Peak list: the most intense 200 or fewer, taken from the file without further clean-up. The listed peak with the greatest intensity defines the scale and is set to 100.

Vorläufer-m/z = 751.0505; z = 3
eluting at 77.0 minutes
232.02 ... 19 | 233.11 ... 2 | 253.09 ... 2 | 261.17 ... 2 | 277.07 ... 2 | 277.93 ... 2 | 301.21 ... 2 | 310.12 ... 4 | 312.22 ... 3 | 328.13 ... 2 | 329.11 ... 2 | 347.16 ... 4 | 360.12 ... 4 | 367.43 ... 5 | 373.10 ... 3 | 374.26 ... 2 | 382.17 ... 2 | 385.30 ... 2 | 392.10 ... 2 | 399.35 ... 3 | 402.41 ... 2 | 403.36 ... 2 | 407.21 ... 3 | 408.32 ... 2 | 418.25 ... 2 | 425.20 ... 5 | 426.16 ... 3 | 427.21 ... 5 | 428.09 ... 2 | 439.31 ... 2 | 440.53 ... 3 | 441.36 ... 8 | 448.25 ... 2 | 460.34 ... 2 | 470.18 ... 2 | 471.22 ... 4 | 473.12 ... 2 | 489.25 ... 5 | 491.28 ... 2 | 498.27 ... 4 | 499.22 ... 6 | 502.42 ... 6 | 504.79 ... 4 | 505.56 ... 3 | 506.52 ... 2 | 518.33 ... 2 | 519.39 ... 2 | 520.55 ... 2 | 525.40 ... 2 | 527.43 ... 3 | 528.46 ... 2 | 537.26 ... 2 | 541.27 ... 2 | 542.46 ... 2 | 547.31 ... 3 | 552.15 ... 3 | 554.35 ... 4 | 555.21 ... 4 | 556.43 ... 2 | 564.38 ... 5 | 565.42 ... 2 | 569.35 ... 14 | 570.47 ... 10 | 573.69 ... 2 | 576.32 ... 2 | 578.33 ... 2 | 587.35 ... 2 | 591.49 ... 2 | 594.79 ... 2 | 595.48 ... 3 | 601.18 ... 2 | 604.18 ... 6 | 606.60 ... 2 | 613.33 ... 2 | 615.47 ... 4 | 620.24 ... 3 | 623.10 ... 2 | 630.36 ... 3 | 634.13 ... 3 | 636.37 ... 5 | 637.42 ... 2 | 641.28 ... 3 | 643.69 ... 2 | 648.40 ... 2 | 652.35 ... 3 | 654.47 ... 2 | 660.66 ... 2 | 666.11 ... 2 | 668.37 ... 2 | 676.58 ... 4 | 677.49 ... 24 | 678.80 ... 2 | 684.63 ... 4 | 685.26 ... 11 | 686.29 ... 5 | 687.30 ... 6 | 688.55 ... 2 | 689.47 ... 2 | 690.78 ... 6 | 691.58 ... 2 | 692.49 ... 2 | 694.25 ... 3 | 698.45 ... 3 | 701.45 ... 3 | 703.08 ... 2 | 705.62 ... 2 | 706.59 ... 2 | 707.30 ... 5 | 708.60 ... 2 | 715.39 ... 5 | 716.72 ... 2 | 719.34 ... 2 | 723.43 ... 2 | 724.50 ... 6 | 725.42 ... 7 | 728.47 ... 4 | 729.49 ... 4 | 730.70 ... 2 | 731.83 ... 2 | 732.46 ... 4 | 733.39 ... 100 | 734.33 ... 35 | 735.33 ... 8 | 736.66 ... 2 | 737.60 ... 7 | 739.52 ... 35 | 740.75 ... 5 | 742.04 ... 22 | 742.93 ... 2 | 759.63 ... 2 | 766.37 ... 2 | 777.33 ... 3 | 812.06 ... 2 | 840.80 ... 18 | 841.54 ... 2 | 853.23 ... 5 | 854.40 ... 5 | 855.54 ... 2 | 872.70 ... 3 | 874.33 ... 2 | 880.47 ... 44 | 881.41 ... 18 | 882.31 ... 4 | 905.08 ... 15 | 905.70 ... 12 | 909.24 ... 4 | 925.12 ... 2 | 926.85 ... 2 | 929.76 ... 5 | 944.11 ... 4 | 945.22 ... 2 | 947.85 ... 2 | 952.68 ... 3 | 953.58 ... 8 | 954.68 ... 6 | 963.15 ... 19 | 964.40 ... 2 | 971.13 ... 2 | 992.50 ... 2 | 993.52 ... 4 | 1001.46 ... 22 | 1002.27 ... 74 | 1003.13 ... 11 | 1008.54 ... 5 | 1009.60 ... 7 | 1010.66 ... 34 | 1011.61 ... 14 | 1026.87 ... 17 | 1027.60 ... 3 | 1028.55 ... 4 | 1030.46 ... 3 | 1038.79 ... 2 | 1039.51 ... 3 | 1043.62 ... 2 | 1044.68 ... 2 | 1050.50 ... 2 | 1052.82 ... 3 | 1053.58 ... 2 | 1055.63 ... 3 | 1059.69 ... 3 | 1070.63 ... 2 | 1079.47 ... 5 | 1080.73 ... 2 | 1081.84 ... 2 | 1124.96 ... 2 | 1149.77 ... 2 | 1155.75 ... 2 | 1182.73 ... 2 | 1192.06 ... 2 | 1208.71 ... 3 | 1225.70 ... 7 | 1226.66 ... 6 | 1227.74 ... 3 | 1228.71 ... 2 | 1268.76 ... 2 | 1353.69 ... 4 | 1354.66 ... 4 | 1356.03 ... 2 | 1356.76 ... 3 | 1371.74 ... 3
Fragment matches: 733.39 = y7 | 880.47 = y8 | 734.33 = y7 isotope | 1010.66 = b19^2+ | 677.49 = b13-H2O^2+ | 1001.46 = b19-H2O^2+ | 742.04 = b7 | 232.02 = y2 | 840.80 = y16^2+ | 881.41 = y8 isotope | 1026.87 = y19^2+ | 905.08 = y17^2+ | 636.37 = y6 | 1008.54 = y9 | 1079.47 = y10 | 489.25 = y5 | 347.16 = y3 | 1371.74 = b13 | 742.93 = b7 isotope | 418.25 = y4 | 637.42 = y6 isotope
Candidate peptides: {"QAKDEGIEVTTAKFPFAAN(+0.98)GR": 0.99}
Modifications: deamidation on N19 | Calculated mass: 2250.1281 Da | Precursor mass error: +0.7 ppm | Share of listed intensity explained: 36% | Protein: Dihydrolipoyl dehydrogenase (HNR31_000918, A0A7W0BXL3) | Protein's organism: Thermaerobacillus caldiproteolyticus

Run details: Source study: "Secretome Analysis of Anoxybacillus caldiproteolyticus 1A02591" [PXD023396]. Biological source: Thermaerobacillus caldiproteolyticus. Experimental condition: strain: 1A02591; material: culture supernatant (secretome); medium: casein medium (0.3% casein, 0.2% yeast extract, artificial seawater, pH 7.5); time: 12 h growth at 55°C; extract: TCA/acetone precipitated proteins, trypsin digest; genome: JAEILW000000000. For digestion, trypsin was used. Instrument: LTQ Orbitrap Elite (fragmentation by CID). Expect fragment mass errors of up to 0.5 m/z.